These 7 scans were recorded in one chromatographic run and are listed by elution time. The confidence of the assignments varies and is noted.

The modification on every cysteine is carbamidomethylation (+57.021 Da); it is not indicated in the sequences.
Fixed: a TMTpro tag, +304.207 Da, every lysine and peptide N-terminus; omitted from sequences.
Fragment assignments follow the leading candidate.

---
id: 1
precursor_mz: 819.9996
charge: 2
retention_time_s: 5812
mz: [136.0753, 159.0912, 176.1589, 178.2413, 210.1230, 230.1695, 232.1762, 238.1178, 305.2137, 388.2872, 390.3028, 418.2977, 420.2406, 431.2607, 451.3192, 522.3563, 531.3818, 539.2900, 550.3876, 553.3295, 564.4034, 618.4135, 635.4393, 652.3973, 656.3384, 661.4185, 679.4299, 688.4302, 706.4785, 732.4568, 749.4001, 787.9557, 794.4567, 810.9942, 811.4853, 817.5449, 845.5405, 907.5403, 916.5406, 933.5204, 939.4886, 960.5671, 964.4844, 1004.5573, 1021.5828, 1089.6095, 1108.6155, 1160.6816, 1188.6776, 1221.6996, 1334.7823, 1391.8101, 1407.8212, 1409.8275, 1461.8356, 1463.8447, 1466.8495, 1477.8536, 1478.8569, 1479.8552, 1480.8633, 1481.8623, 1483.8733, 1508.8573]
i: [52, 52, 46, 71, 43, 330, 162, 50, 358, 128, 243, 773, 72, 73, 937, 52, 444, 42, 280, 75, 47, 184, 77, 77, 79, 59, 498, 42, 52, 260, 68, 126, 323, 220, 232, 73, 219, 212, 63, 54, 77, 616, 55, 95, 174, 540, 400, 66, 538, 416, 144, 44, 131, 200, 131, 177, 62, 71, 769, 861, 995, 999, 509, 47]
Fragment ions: 451.3192 (y1 +K), 550.3876 (y2 +V), 679.4299 (y3 +E), 794.4567 (y4 +D), 907.5403 (y5 +L), 1021.5828 (y6 +N), 1108.6155 (y7 +S), 1221.6996 (y8 +L), 418.2977 (b1 +L), 531.3818 (b2 +L), 618.4135 (b3 +S), 732.4568 (b4 +N), 845.5405 (b5 +L), 960.5671 (b6 +D), 1089.6095 (b7 +E), 1188.6776 (b8 +V), 661.4185 (y3-H2O), 1004.5573 (y6-NH3), 390.3028 (a1), 817.5449 (a5), 1160.6816 (a8), 810.9942 (precursor-H2O++), 811.4853 (precursor-NH3++), 305.2137 (whole tag)
Rank 1: LLSNLDEVK 0.99
Matched intensity: 53% | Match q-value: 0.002 | Specificity: one end was not made by the enzyme | Order not shown by the fragments: none

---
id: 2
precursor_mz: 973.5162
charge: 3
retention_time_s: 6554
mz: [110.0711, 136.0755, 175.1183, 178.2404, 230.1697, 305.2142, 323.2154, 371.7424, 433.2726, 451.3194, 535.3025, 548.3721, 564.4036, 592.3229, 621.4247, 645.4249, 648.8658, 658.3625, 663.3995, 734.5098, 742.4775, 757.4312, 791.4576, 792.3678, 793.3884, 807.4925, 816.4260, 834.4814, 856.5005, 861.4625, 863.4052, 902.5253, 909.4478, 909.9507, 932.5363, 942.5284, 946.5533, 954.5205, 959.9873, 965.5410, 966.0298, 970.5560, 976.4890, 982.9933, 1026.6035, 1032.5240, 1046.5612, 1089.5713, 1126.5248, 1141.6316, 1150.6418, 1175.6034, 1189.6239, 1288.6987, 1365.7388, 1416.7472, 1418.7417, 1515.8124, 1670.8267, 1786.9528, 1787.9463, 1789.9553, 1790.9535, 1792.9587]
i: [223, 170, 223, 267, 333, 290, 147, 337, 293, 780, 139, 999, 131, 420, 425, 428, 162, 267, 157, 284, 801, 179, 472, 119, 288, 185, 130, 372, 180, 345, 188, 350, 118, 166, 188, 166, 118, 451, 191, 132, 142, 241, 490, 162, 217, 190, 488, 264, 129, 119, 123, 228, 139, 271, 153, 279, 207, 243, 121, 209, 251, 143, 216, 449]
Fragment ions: 175.1183 (y1 +R), 658.3625 (y8), 757.4312 (y9 +V), 856.5005 (y10 +V), 1026.6035 (y12 +AV), 1141.6316 (y13 +D), 1288.6987 (y14 +F), 663.3995 (b4), 791.4576 (b5 +Q), 954.5205 (b6 +Y), 1150.6418 (b8 +PV), 110.0711 (imm(H)), 136.0755 (imm(Y)), 305.2142 (whole tag)
Rank 1: SISAQYPVVDHEFDAVVVGAGGAGLR 0.90
Matched intensity: 20% | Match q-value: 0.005 | Specificity: one end was not made by the enzyme | Order not shown by the fragments: S1-A4, P7-V8, V9-E12, A15-V16, G19-L25

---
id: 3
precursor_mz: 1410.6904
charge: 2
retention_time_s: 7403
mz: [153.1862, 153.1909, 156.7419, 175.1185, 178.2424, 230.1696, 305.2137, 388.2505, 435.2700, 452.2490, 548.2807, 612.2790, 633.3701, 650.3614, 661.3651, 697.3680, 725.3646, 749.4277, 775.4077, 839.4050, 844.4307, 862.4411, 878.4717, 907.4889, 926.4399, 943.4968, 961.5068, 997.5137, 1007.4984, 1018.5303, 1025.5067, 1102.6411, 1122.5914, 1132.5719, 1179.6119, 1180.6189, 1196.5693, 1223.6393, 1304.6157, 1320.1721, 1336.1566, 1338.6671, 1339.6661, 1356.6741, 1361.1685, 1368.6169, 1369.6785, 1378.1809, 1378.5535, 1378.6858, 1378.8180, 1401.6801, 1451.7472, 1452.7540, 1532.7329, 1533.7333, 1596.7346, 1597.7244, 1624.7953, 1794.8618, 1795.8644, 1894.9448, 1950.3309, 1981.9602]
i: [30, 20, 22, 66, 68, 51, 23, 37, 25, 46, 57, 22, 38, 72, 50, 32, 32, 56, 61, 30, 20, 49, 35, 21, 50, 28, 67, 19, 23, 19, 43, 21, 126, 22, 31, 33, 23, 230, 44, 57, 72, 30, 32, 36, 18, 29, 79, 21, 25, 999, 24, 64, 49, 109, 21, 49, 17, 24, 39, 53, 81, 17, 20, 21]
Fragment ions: 175.1185 (y1 +R), 435.2700 (y3 +FL), 650.3614 (y5 +SQ), 749.4277 (y6 +V), 878.4717 (y7 +E), 1122.5914 (y9 +PF), 1223.6393 (y10 +T), 1338.6671 (y11 +D), 1451.7472 (y12 +I), 452.2490 (b1 +M(ox)), 612.2790 (b2 +C), 725.3646 (b3 +I), 839.4050 (b4 +N), 926.4399 (b5 +S), 1025.5067 (b6 +V), 1196.5693 (b8 +GN), 1368.6169 (b10 +GD), 1596.7346 (b12 +ID), 548.2807 (b2-CH4SO), 661.3651 (b3-CH4SO), 775.4077 (b4-CH4SO), 862.4411 (b5-CH4SO), 961.5068 (b6-CH4SO), 1007.4984 (b6-H2O), 1018.5303 (b7-CH4SO), 1132.5719 (b8-CH4SO), 1304.6157 (b10-CH4SO), 1532.7329 (b12-CH4SO), 697.3680 (a3), 997.5137 (a6), 1378.1809 (precursor-CH4SO++), 1401.6801 (precursor-NH3++), 305.2137 (whole tag), 1339.6661 (y11 iso1), 1378.6858 (precursor-CH4SO++ iso1), 1452.7540 (y12 iso1), 1533.7333 (b12-CH4SO iso1), 1597.7244 (b12 iso1)
Rank 1: M(ox)CINSVGNGDIDTPFEVSQFLR at M+1 0.99
Matched intensity: 74% | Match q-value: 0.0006 | Order not shown by the fragments: G7-N8, G9-D10, P14-F15, S18-Q19, F20-L21

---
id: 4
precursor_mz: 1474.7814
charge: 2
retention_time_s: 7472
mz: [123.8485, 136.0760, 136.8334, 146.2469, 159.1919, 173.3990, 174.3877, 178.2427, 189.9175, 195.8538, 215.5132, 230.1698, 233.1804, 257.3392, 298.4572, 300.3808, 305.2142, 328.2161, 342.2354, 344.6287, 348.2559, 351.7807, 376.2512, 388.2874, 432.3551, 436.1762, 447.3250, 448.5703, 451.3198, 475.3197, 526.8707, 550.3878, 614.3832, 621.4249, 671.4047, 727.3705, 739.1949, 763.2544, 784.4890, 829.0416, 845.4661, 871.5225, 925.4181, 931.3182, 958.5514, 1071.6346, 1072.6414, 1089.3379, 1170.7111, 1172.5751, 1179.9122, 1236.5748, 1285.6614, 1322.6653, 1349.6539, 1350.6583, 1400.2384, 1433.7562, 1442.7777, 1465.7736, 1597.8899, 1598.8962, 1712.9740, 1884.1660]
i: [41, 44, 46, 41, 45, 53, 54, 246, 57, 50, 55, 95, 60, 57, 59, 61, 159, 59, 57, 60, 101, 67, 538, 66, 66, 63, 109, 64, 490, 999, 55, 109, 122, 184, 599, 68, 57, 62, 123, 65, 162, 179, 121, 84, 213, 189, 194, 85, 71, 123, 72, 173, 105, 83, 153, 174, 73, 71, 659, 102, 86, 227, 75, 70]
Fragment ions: 451.3198 (y1 +K), 614.3832 (y2 +Y), 671.4047 (y3 +G), 784.4890 (y4 +I), 871.5225 (y5 +S), 958.5514 (y6 +S), 1071.6346 (y7 +L), 1170.7111 (y8 +V), 1597.8899 (y12), 376.2512 (b1 +A), 475.3197 (b2 +V), 845.4661 (b6), 1236.5748 (b9 +M(ox)ED), 1349.6539 (b10 +L), 1172.5751 (b9-CH4SO), 1285.6614 (b10-CH4SO), 348.2559 (a1), 447.3250 (a2), 136.0760 (imm(Y)), 305.2142 (whole tag), 1072.6414 (y7 iso1), 1350.6583 (b10 iso1), 1598.8962 (y12 iso1)
Rank 1: AVPTGDM(ox)EDLPCGLVLSSIGYK at M+2 0.99
Matched intensity: 60% | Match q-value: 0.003 | Order not shown by the fragments: P3-D6, M7-D9, P11-L14

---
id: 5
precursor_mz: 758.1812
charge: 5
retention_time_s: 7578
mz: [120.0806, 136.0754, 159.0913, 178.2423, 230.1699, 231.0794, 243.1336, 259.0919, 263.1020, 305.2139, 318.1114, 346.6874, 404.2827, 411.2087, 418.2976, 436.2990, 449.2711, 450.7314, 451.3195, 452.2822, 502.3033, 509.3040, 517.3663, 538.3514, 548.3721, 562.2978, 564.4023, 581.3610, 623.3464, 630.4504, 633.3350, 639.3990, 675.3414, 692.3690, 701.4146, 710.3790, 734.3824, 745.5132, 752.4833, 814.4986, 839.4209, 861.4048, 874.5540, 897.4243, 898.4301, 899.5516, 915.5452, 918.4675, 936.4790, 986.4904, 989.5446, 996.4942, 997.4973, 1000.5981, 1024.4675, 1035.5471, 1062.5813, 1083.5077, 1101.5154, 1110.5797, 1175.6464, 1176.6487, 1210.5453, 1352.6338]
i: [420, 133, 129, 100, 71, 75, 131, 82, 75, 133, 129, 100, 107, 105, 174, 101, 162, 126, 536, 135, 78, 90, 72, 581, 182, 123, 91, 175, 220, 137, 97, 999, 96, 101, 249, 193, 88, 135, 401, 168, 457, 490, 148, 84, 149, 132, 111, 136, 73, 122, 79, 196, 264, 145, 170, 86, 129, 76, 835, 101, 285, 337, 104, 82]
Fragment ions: 451.3195 (y1 +K), 538.3514 (y2 +S), 639.3990 (y3 +T), 752.4833 (y4 +I), 899.5516 (y5 +F), 1000.5981 (y6 +T), 452.2822 (b1 +F), 509.3040 (b2 +G), 623.3464 (b3 +N), 710.3790 (b4 +S), 839.4209 (b5 +E), 986.4904 (b6 +F), 1101.5154 (b7 +D), 1352.6338 (b10 +PPG), 692.3690 (b4-H2O), 1083.5077 (b7-H2O), 263.1020 (internal FD), 562.2978 (internal PPGPNV), 120.0806 (imm(F)), 305.2139 (whole tag)
Rank 1: FGNSEFDPPGPNVATTTVSDDVSM(ox)TFITSK at M+1 0.85
Matched intensity: 48% | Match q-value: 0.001 | Order not shown by the fragments: P8-G10, P11-M24

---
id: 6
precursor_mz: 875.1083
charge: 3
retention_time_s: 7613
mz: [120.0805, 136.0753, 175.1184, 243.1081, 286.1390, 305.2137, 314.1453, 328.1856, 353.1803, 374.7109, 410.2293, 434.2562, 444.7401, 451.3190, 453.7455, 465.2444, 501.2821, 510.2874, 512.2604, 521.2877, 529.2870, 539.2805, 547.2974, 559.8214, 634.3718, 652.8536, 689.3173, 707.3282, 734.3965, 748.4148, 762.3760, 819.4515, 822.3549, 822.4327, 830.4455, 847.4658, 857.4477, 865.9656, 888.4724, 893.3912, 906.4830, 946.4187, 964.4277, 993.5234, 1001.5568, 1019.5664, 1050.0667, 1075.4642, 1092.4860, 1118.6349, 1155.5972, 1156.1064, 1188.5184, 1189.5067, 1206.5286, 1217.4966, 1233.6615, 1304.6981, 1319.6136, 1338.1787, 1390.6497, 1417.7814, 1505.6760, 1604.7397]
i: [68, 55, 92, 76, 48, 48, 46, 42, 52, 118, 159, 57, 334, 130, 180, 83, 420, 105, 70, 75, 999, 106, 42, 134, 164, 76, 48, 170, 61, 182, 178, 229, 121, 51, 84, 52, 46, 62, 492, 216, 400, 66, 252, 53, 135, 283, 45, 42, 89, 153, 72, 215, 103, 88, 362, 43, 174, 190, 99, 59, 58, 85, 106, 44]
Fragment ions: 175.1184 (y1 +R), 547.2974 (y4 +W(ox)GI), 707.3282 (y5 +C), 822.3549 (y6 +D), 893.3912 (y7 +A), 964.4277 (y8 +A), 1092.4860 (y9 +Q), 1206.5286 (y10 +N), 1319.6136 (y11 +I), 1390.6497 (y12 +A), 1505.6760 (y13 +D), 1604.7397 (y14 +V), 434.2562 (b1 +E), 521.2877 (b2 +S), 634.3718 (b3 +L), 748.4148 (b4 +N), 819.4515 (b5 +A), 906.4830 (b6 +S), 1019.5664 (b7 +I), 1118.6349 (b8 +V), 1233.6615 (b9 +D), 1304.6981 (b10 +A), 1417.7814 (b11 +I), 529.2870 (y4-H2O), 946.4187 (y8-H2O), 1075.4642 (y9-NH3), 1188.5184 (y10-H2O), 1189.5067 (y10-NH3), 888.4724 (b6-H2O), 1001.5568 (b7-H2O), 243.1081 (internal NQ), 286.1390 (internal VDA), 314.1453 (internal NQA), 328.1856 (internal IVD), 305.2137 (whole tag)
Rank 1: ESLNASIVDAINQAADCW(ox)GIR 0.70

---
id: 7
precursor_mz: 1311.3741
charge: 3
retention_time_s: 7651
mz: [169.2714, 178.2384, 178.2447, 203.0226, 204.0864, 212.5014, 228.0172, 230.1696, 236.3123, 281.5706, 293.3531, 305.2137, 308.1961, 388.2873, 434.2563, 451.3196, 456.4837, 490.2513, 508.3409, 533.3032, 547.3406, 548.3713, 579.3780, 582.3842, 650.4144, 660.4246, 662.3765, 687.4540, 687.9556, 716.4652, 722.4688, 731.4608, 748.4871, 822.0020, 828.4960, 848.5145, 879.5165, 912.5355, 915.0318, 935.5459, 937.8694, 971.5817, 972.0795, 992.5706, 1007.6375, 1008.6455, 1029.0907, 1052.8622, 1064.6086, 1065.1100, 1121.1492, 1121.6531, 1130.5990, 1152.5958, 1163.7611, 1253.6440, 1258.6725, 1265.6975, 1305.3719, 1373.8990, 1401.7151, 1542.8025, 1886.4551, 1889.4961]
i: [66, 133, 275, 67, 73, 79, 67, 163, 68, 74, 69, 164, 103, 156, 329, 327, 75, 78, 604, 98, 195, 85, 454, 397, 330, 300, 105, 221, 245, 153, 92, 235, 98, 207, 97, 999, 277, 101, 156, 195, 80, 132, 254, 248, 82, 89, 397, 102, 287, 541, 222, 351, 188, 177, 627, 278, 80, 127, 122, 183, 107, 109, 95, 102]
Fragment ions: 451.3196 (y1 +K), 508.3409 (y2 +G), 579.3780 (y3 +A), 650.4144 (y4 +A), 848.5145 (y6 +PT), 935.5459 (y7 +S), 992.5706 (y8 +G), 1152.5958 (y9 +C), 1253.6440 (y10 +T), 434.2563 (b1 +E), 547.3406 (b2 +L), 660.4246 (b3 +L), 731.4608 (b4 +A), 1163.7611 (b5 +K), 582.3842 (b5++), 1373.8990 (b7 +PI), 687.4540 (b7++), 822.0020 (b10++ +GPD), 879.5165 (b11++ +D), 915.0318 (b12++ +A), 971.5817 (b13++ +I), 1029.0907 (b14++ +D), 1064.6086 (b15++ +A), 1121.1492 (b16++ +L), 1265.6975 (b19++ +SSD), 305.2137 (whole tag), 687.9556 (b7++ iso1), 972.0795 (b13++ iso1), 1065.1100 (b15++ iso1), 1121.6531 (b16++ iso1)
Rank 1: ELLAKPIGPDDAIDALSSDFTCGSPTAAGK at M+2 0.99
Matched intensity: 73% | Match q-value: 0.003 | Order not shown by the fragments: P6-I7, G8-D10, S17-D19, P25-T26

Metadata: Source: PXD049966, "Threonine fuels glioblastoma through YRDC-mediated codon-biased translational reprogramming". Sample: Homo sapiens. The study asks how threonine and the tRNA t6A-modifying enzyme YRDC support elevated translation in glioblastoma stem cells. Proteomes of patient-derived glioblastoma stem cells grown in control or threonine-altered medium were compared using multiplexed TMTpro labelling. Conditions of this sample: strain: GSC456; material: glioblastoma stem cells; health: glioblastoma; fraction: 04. Proteins were proteolysed with trypsin. These are HCD spectra acquired on Orbitrap Fusion Lumos.